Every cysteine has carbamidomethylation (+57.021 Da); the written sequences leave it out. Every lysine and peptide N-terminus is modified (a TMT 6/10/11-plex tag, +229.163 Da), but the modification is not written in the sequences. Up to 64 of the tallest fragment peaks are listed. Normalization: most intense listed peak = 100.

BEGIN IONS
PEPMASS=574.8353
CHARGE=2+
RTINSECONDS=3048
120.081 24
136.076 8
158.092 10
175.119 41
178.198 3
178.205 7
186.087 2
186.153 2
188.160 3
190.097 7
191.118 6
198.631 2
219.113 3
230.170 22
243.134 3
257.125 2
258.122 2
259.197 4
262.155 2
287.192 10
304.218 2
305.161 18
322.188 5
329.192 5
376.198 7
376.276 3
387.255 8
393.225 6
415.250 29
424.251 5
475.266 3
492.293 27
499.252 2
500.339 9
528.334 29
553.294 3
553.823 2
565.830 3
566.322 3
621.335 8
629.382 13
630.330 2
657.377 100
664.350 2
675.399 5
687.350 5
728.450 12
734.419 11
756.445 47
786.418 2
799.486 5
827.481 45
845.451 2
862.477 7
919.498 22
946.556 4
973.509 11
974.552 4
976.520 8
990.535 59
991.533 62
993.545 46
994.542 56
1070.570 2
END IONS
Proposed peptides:
1. GQIEVAFR [almost certain, 99%]
Modifications: only the fixed ones
Chemical formula: C49[13C]4H86N13[15N]O14
Monoisotopic mass: 1147.6552 Da
Mass error: +0.7 ppm
Bonds covered: 7 of 7
Protein match: Histidine ammonia-lyase (Hal, P35492)
Stretches of unproven order: none
Identified fragments: 657.377 -> b4, 756.445 -> b5, 827.481 -> b6, 175.119 -> y1, 415.250 -> b2, 528.334 -> b3, 492.293 -> y4, 120.081 -> imm. F, 230.170 -> tag ion, 305.161 -> y2-NH3, 629.382 -> a4, 728.450 -> a5, 734.419 -> y6, 287.192 -> b1, 158.092 -> y1-NH3, 500.339 -> a3, 387.255 -> a2, 621.335 -> y5, 862.477 -> y7, 376.198 -> y3-NH3, 393.225 -> y3, 191.118 -> int AF-CO, 322.188 -> y2, 799.486 -> a6, 946.556 -> a7, 974.552 -> b7, 259.197 -> a1, 219.113 -> int AF, 565.830 -> p-H2O 2+, 566.322 -> p-NH3 2+, 475.266 -> y4-NH3, 243.134 -> int IE, 845.451 -> y7-NH3

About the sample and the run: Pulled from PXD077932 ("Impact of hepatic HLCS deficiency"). Source organism: Mus musculus. Conditions of this sample: run type: fraction series; material: liver; genotype: Hlcs floxed; time: 24 h fasted; tmt mix: eGFP-injected control and iCre-injected Hlcs liver knockout; fraction: 13. Protease: trypsin. The spectra come from Orbitrap Fusion Lumos, and fragmentation was by HCD.